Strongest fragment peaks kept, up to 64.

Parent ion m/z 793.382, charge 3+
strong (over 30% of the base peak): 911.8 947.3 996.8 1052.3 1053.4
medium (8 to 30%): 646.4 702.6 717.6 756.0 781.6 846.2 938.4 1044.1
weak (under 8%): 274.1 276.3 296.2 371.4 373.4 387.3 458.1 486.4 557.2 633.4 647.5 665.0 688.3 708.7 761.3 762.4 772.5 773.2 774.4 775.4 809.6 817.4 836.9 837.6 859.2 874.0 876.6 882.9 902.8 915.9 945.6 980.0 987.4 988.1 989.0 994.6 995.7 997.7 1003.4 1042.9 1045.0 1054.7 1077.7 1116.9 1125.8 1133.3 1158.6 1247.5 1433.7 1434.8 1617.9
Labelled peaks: b19(2+) 1052.3, y17(2+) 947.3, y18(2+) 996.8, y16(2+) 911.8, y14(2+) 781.6, y15(2+) 846.2, y19-H2O(2+) 1044.1, y5 646.4, y13(2+) 717.6, y19(3+) 702.6, y17-H2O(2+) or y17-NH3(2+) 938.4, y20(3+) 756.0, y6 761.3, y13 1433.7, b2 274.1, y15-H2O(2+) 836.9, y18-H2O(2+) 987.4, y2 276.3, b6 688.3, b4 486.4, b3 387.3, b7 817.4, y20(2+) 1133.3, b15(2+) 809.6, y11-H2O 1247.5, b15 1617.9, y14-H2O(2+) 772.5, y11(2+) 633.4, y13 iso1 1434.8, y6 iso1 762.4, y5 iso1 647.5, b18(2+) 994.6
Peptide matches:
- LC[Carbamidomethyl]LVAMEKPASTNSDDVRDEK: 0.99
Calculated monoisotopic mass: 2377.1254 Da
Cleavages seen: 13 of 20
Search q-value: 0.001
Precursor neutral mass: 2377.124 Da
Cleavage: one end was not made by the enzyme

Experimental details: The sample was sourced from Homo sapiens. The sample: strain: HEK293T; material: Flag-immunopurified G6PD from cells; genotype: G6PD site-specific acetyl-lysine K432; extract: in-gel trypsin digest of G6PD band. Digestion protease: trypsin. Which instrument and fragmentation? LTQ Orbitrap and CID. Fragment masses are of low resolution, good to about 0.5 m/z.